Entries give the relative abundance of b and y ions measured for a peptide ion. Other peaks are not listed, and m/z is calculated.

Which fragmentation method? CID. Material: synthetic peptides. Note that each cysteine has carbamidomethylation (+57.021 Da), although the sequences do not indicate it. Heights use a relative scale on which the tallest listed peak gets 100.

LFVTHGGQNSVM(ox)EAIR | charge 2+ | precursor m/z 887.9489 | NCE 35
261.160	2	b(2)
288.203	2	y(2)
359.240	10	y(3)
360.228	4	b(3)
420.722	1	b(8)²⁺
461.276	2	b(4)
468.234	1	y(8)²⁺
477.743	1	b(9)²⁺
488.283	8	y(4)
521.259	1	b(10)²⁺
560.774	1	y(10)²⁺
598.335	27	b(5)
635.318	15	y(5)
644.311	2	b(12)²⁺
655.356	19	b(6)
657.815	70	y(12)²⁺
708.338	73	y(13)²⁺
708.832	73	b(13)²⁺
734.387	7	y(6)
744.351	1	b(14)²⁺
757.873	24	y(14)²⁺
821.419	13	y(7)
831.407	10	y(15)²⁺
840.436	19	b(8)
935.461	22	y(8)
954.479	14	b(9)
1041.511	3	b(10)
1063.520	7	y(9)
1120.542	23	y(10)
1140.580	10	b(11)
1177.563	100	y(11)
1287.615	5	b(12)
1314.622	20	y(12)
1415.670	9	y(13)
1416.658	12	b(13)
1487.695	6	b(14)
1514.738	1	y(14)
1600.779	12	b(15)

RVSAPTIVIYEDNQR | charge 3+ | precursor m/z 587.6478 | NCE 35
172.108	1	b(3)²⁺
175.119	2	y(1)
209.114	1	y(3)²⁺
256.153	1	b(5)²⁺
256.177	1	b(2)
266.627	1	y(4)²⁺
303.178	4	y(2)
306.677	1	b(6)²⁺
331.149	1	y(5)²⁺
343.209	1	b(3)
363.219	11	b(7)²⁺
412.680	79	y(6)²⁺
412.753	79	b(8)²⁺
414.246	1	b(4)
417.220	7	y(3)
469.222	97	y(7)²⁺
469.295	97	b(9)²⁺
511.299	2	b(5)
518.757	8	y(8)²⁺
532.247	24	y(4)
550.827	40	b(10)²⁺
575.299	1	y(9)²⁺
612.346	3	b(6)
615.348	12	b(11)²⁺
661.290	33	y(5)
672.862	6	b(12)²⁺
674.349	1	y(11)²⁺
709.867	1	y(12)²⁺
725.430	23	b(7)
729.883	7	b(13)²⁺
753.383	1	y(13)²⁺
793.912	8	b(14)²⁺
824.353	100	y(6)
824.499	100	b(8)
937.437	35	y(7)
937.583	35	b(9)
1036.506	2	y(8)
1100.646	1	b(10)
1229.689	1	b(11)
1250.638	1	y(10)

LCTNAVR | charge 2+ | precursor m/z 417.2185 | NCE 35
175.119	7	y(1)
230.137	9	y(4)²⁺
274.122	42	b(2)
274.187	42	y(2)
280.661	1	y(5)²⁺
345.224	4	y(3)
360.677	20	y(6)²⁺
375.170	6	b(3)
459.267	11	y(4)
489.213	1	b(4)
560.250	100	b(5)
560.315	100	y(5)
659.318	2	b(6)
720.346	31	y(6)

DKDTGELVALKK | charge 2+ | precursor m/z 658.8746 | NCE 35
244.129	8	b(2)
275.208	7	y(2)
336.244	1	y(6)²⁺
359.156	15	b(3)
380.180	1	b(7)²⁺
388.292	5	y(3)
429.276	2	y(8)²⁺
459.329	18	y(4)
460.204	9	b(4)
465.232	1	b(9)²⁺
479.800	1	y(9)²⁺
517.225	3	b(5)
521.774	1	b(10)²⁺
537.314	13	y(10)²⁺
558.397	10	y(5)
585.822	4	b(11)²⁺
601.361	100	y(11)²⁺
646.268	5	b(6)
671.481	12	y(6)
759.352	6	b(7)
800.524	7	y(7)
857.545	24	y(8)
858.420	26	b(8)
929.457	11	b(9)
958.593	40	y(9)
1042.542	31	b(10)
1073.620	58	y(10)
1170.636	17	b(11)